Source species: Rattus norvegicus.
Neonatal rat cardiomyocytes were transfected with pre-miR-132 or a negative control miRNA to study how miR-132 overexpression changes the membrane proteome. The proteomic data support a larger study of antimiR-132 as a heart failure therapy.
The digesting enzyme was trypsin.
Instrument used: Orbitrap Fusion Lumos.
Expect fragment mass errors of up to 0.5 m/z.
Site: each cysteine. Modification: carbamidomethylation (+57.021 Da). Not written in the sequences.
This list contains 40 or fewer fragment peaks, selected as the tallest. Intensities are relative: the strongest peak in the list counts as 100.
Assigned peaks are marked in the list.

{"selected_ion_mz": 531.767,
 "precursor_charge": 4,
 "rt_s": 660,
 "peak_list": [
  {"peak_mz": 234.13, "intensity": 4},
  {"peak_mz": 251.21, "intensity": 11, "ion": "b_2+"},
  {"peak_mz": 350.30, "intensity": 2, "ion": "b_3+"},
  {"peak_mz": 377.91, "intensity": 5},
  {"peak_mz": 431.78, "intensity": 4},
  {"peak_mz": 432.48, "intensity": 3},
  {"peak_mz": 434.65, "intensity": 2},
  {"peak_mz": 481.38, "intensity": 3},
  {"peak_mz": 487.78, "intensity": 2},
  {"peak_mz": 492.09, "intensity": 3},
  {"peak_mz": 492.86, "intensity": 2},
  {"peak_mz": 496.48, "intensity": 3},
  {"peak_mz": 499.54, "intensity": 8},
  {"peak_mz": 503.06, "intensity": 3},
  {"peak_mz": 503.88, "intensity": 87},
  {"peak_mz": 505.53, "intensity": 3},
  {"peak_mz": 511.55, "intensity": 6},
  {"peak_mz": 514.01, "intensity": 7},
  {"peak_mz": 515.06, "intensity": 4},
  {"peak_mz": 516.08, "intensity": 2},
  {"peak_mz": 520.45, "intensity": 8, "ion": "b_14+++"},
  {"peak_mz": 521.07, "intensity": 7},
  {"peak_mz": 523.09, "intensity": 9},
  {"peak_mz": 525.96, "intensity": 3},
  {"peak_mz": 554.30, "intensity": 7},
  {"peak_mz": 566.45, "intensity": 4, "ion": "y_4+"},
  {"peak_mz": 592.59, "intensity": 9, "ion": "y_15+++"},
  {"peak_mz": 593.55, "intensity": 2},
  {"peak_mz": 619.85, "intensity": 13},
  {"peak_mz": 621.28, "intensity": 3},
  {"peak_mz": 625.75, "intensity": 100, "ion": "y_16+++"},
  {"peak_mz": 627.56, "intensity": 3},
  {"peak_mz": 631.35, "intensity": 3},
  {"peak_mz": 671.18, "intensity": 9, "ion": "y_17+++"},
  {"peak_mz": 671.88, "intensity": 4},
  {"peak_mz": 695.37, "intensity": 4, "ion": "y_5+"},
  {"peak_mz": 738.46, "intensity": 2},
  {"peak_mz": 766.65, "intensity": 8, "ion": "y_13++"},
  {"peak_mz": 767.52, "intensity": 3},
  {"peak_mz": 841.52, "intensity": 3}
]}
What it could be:
#1 IHVDKGPEEKPAQENNYR [0.99]
Modified residues: none | Chemical formula: C91H142N28O31 | Calculated mass: 2123.0396 Da | Intensity explained: 42% | Species: Rattus norvegicus | Precursor neutral mass: 2123.039 Da | Residues the ladder does not order: D4-K5, G6-Q13, N15-R18